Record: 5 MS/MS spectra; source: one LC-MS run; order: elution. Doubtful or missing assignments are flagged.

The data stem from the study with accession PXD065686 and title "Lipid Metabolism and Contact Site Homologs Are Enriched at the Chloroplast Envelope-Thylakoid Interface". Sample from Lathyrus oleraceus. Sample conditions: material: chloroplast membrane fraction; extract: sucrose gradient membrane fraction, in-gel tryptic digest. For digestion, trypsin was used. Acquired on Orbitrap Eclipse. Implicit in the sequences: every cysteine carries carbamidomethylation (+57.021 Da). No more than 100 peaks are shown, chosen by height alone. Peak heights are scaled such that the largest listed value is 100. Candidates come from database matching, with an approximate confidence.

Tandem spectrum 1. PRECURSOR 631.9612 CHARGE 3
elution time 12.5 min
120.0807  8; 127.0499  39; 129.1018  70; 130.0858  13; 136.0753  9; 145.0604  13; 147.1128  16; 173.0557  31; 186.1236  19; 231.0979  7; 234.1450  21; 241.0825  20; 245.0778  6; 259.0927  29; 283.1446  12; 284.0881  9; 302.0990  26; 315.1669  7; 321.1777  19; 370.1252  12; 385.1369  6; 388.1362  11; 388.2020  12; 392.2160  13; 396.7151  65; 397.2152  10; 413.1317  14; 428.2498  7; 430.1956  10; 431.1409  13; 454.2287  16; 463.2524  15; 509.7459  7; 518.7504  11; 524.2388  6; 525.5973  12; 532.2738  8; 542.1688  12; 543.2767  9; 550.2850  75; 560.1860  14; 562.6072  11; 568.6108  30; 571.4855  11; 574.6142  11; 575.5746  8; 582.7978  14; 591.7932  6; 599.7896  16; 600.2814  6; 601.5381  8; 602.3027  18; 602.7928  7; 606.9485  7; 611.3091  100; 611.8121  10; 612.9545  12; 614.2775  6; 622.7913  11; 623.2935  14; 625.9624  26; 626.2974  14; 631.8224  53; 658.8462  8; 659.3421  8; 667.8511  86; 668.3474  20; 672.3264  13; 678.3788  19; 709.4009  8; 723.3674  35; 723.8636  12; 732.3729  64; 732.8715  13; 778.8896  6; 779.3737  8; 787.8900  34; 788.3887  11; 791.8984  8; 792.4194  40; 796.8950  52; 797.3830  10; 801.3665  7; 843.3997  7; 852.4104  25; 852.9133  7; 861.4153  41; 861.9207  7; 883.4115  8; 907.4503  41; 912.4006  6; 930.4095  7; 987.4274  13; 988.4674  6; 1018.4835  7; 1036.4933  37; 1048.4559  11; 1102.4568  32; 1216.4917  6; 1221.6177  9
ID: GDEEELGKEN[+0.9840]NKSAASSK (prob. 0.99)
Modified residues: deamidation on N10 | Elemental formula: C75H124N22O35
Identified fragments: 129.1018 -> y1-H2O, 130.0858 -> y1-NH3, 145.0604 -> a2, 147.1128 -> y1, 173.0557 -> b2, 186.1236 -> internal GK, 231.0979 -> internal EE-CO, 234.1450 -> y2, 241.0825 -> internal EE-H2O, 245.0778 -> internal DE, 259.0927 -> internal EE, 284.0881 -> b3-H2O, 302.0990 -> b3, 315.1669 -> internal GKE, 321.1777 -> y3, 370.1252 -> internal EEE-H2O, 388.1362 -> internal EEE, 388.2020 -> y8-NH3 2+, 392.2160 -> y4, 396.7151 -> y8 2+, 397.2152 -> y8 2+ isotope, 413.1317 -> b4-H2O, 428.2498 -> internal ELGK, 430.1956 -> internal GKEN[+0.9840], 431.1409 -> b4, 454.2287 -> y9 2+, 463.2524 -> y5, 509.7459 -> y10-H2O 2+, 518.7504 -> y10 2+, 532.2738 -> y6-H2O, 542.1688 -> b5-H2O, 550.2850 -> y6, 560.1860 -> b5, 574.6142 -> y16 3+, 582.7978 -> y11 2+, 602.3027 -> y12-H2O 2+, 602.7928 -> y12-NH3 2+, 611.3091 -> y12 2+, 611.8121 -> y12 2+ isotope, 612.9545 -> y17 3+, 625.9624 -> p-H2O 3+, 626.2974 -> p-H2O 3+ isotope, 658.8462 -> y13-H2O 2+, 659.3421 -> y13-H2O 2+ isotope, 667.8511 -> y13 2+, 668.3474 -> y13 2+ isotope, 678.3788 -> y7, 723.3674 -> y14-H2O 2+, 723.8636 -> y14-H2O 2+ isotope, 732.3729 -> y14 2+, 732.8715 -> y14 2+ isotope, 787.8900 -> y15-H2O 2+, 788.3887 -> y15-H2O 2+ isotope, 792.4194 -> y8, 796.8950 -> y15 2+, 852.4104 -> y16-H2O 2+, 852.9133 -> y16-H2O 2+ isotope, 861.4153 -> y16 2+, 861.9207 -> y16 2+ isotope, 907.4503 -> y9, 987.4274 -> b9, 1018.4835 -> y10-H2O, 1036.4933 -> y10, 1102.4568 -> b10, 1216.4917 -> b11, 1221.6177 -> y12

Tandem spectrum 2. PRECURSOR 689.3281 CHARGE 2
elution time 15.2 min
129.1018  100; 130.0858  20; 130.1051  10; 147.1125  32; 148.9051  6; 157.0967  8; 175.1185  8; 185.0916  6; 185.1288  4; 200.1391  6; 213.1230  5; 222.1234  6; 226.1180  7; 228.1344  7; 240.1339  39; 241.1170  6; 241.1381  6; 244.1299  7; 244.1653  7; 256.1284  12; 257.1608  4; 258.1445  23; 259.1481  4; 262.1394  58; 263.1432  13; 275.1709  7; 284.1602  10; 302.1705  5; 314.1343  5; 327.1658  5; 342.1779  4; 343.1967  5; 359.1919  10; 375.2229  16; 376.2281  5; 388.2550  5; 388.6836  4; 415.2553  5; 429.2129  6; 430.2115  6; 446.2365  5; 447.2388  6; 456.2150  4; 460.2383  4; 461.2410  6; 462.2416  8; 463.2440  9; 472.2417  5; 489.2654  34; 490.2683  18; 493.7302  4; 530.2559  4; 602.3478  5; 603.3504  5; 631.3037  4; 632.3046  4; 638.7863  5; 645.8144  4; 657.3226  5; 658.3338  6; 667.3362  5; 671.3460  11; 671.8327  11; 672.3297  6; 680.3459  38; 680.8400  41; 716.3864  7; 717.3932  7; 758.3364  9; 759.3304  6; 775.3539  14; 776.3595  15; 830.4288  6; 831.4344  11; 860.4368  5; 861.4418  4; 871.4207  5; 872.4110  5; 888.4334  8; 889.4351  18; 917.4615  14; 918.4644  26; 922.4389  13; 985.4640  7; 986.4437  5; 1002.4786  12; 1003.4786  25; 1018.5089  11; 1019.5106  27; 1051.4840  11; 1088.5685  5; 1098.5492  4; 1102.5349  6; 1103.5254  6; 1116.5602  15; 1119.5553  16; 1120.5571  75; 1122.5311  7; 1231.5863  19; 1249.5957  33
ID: SPAAESQ[+0.9840]SSSQGLK (prob. 0.35) / SPAAESQSSSQ[+0.9840]GLK (prob. 0.30)
The doubt is over which residue is modified.
Identified fragments (best match): 129.1018 -> y1-H2O, 130.0858 -> y1-NH3, 130.1051 -> y1-H2O isotope, 147.1125 -> y1, 157.0967 -> a2, 185.0916 -> b2, 228.1344 -> a3, 256.1284 -> b3, 327.1658 -> b4, 456.2150 -> b5, 645.8144 -> y13 2+, 759.3304 -> b8, 922.4389 -> y9, 1051.4840 -> y10, 1122.5311 -> y11

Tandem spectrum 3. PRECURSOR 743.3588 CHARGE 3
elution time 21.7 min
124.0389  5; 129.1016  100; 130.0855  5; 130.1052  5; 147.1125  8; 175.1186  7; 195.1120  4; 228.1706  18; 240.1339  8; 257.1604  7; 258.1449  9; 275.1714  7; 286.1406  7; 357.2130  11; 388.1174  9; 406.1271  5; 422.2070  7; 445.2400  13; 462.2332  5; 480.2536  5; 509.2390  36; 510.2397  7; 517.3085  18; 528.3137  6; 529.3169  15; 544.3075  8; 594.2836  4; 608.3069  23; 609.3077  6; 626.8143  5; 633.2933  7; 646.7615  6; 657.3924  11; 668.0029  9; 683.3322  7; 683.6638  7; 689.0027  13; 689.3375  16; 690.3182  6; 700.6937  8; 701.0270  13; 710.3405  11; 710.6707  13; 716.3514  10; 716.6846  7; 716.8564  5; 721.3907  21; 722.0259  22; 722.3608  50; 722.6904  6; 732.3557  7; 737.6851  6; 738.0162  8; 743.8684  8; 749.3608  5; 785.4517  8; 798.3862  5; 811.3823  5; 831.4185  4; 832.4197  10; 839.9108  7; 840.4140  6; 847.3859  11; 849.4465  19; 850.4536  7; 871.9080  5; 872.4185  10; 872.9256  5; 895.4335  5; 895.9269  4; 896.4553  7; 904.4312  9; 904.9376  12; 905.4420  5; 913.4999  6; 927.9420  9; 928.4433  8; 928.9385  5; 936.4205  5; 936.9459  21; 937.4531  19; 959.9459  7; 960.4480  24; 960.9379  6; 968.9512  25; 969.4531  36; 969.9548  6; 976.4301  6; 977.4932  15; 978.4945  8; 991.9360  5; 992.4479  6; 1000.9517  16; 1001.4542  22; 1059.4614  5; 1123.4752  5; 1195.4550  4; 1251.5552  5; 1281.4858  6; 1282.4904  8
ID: VKEEMVDEM[+31.9898]KQQLVSM[+15.9949]QK (prob. 0.80) / VKEEM[+31.9898]VDEMKQQLVSM[+15.9949]QK (prob. 0.10)
The doubt is over which residue is modified.
Organism: Pisum sativum
Identified fragments (best match): 129.1016 -> y1-H2O, 130.0855 -> y1-NH3, 130.1052 -> y1-H2O isotope, 147.1125 -> y1, 228.1706 -> b2, 257.1604 -> y2-H2O, 258.1449 -> y2-NH3, 275.1714 -> y2, 357.2130 -> b3, 422.2070 -> y3, 445.2400 -> y4-CH4SO, 480.2536 -> y8-H2O 2+, 509.2390 -> y4, 510.2397 -> y4 isotope, 544.3075 -> y5-CH4SO, 608.3069 -> y5, 609.3077 -> y5 isotope, 657.3924 -> y6-CH4SO, 690.3182 -> b11 2+, 721.3907 -> y6, 722.0259 -> p-CH4SO 3+, 722.3608 -> p-CH4SO 3+ isotope, 722.6904 -> p-CH4SO 3+ 2nd isotope, 737.6851 -> p-NH3 3+, 738.0162 -> p-NH3 3+ isotope, 785.4517 -> y7-CH4SO, 832.4197 -> y7-NH3, 839.9108 -> y14-CH4SO 2+, 840.4140 -> y14-CH4SO 2+ isotope, 849.4465 -> y7, 850.4536 -> y7 isotope, 871.9080 -> y14 2+, 904.4312 -> y15-CH4SO 2+, 904.9376 -> y15-CH4SO 2+ isotope, 905.4420 -> y15-CH4SO 2+ 2nd isotope, 936.4205 -> y15 2+, 968.9512 -> y16-CH4SO 2+, 969.4531 -> y16-CH4SO 2+ isotope, 969.9548 -> y16-CH4SO 2+ 2nd isotope, 991.9360 -> y16-H2O 2+, 1000.9517 -> y16 2+, 1001.4542 -> y16 2+ isotope, 1123.4752 -> b9, 1251.5552 -> b10

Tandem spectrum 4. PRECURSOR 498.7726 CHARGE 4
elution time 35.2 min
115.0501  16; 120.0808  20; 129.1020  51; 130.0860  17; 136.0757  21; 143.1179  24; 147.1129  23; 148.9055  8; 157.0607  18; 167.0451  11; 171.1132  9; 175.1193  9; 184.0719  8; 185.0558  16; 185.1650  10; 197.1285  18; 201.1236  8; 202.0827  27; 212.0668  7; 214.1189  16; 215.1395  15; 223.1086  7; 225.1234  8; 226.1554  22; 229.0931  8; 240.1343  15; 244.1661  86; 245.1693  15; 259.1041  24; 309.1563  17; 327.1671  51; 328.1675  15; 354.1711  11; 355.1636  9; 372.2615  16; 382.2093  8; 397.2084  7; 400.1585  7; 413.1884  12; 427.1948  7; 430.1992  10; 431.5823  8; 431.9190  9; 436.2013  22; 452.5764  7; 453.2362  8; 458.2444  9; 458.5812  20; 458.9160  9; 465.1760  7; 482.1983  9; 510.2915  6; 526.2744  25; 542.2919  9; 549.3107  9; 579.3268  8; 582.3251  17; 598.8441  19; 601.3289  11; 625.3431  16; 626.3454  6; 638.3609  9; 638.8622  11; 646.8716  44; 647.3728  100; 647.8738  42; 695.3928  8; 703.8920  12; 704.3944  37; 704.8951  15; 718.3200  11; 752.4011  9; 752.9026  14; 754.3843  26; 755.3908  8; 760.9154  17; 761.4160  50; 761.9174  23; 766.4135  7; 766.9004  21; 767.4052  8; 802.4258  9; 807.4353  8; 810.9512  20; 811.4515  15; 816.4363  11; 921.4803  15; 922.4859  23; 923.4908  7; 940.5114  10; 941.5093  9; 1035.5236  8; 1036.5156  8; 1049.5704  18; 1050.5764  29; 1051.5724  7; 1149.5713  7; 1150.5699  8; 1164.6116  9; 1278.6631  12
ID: SNGLVNNPVRPEINDKPK at M+1 (prob. 0.99)
Modified residues: none | Elemental formula: C85H143N27O28 | Organism: Pisum sativum
Identified fragments: 129.1020 -> y1-H2O, 130.0860 -> y1-NH3, 147.1129 -> y1, 184.0719 -> b2-H2O, 185.0558 -> b2-NH3, 202.0827 -> b2, 226.1554 -> y2-H2O, 244.1661 -> y2, 245.1693 -> y2 isotope, 259.1041 -> b3, 355.1636 -> b4-NH3, 372.2615 -> y3, 431.5823 -> y11 3+, 431.9190 -> y11 3+ isotope, 579.3268 -> internal PVRPE, 601.3289 -> y5, 638.3609 -> y11-NH3 2+, 638.8622 -> y11-NH3 2+ isotope, 646.8716 -> y11 2+, 647.3728 -> y11 2+ isotope, 647.8738 -> y11 2+ 2nd isotope, 703.8920 -> y12 2+, 704.3944 -> y12 2+ isotope, 704.8951 -> y12 2+ 2nd isotope, 752.4011 -> y13-NH3 2+, 752.9026 -> b14 2+, 760.9154 -> y13 2+, 761.4160 -> y13 2+ isotope, 761.9174 -> y13 2+ 2nd isotope, 940.5114 -> y8, 941.5093 -> y8 isotope

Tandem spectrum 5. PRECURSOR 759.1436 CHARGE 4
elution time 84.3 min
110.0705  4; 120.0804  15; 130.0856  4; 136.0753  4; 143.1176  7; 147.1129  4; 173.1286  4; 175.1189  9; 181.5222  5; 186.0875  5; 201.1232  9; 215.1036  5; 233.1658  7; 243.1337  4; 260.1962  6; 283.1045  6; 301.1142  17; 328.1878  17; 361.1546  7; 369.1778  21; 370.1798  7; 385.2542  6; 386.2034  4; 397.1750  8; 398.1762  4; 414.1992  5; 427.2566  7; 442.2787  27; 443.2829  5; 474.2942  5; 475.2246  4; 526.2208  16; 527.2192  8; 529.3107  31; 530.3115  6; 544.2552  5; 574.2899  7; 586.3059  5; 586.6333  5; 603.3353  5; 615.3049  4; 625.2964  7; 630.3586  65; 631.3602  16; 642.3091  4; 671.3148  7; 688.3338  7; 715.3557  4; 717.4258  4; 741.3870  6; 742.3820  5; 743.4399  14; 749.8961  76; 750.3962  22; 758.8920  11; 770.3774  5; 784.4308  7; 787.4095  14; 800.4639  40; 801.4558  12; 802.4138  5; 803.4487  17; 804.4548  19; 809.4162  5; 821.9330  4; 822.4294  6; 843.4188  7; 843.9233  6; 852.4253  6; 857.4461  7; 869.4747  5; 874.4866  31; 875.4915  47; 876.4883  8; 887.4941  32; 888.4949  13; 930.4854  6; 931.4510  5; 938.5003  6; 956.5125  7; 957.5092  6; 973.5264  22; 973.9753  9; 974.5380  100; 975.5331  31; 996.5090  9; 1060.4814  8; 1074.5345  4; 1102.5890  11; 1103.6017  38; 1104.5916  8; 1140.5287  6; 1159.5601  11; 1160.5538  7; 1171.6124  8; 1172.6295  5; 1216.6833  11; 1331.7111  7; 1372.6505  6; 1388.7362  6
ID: VDLVM[+15.9949]NVVERPSGGFSAGGGISSGITSGPLR at M+1 (prob. 0.99)
Modified residues: oxidation on M5 | Elemental formula: C129H214N38O44S | Organism: Pisum sativum
Identified fragments: 120.0804 -> imm F, 173.1286 -> internal IS-CO, 175.1189 -> y1, 186.0875 -> internal AGG, 201.1232 -> internal IS, 215.1036 -> b2, 328.1878 -> b3, 361.1546 -> internal VM[+15.9949]N, 385.2542 -> y3, 427.2566 -> b4, 442.2787 -> y4, 443.2829 -> y4 isotope, 475.2246 -> internal DLVM[+15.9949], 529.3107 -> y5, 530.3115 -> y5 isotope, 574.2899 -> b5, 586.3059 -> b10 2+, 630.3586 -> y6, 631.3602 -> y6 isotope, 671.3148 -> b6-NH3, 688.3338 -> b6, 743.4399 -> y7, 758.8920 -> p 4+, 770.3774 -> b7-NH3, 787.4095 -> b7, 800.4639 -> y8, 802.4138 -> y18-NH3 2+, 843.4188 -> b16-H2O 2+, 843.9233 -> b16-H2O 2+ isotope, 852.4253 -> b16 2+, 869.4747 -> y9-H2O, 887.4941 -> y9, 888.4949 -> y9 isotope, 956.5125 -> y10-H2O, 957.5092 -> y10-H2O isotope, 974.5380 -> y10, 975.5331 -> y10 isotope, 1171.6124 -> b10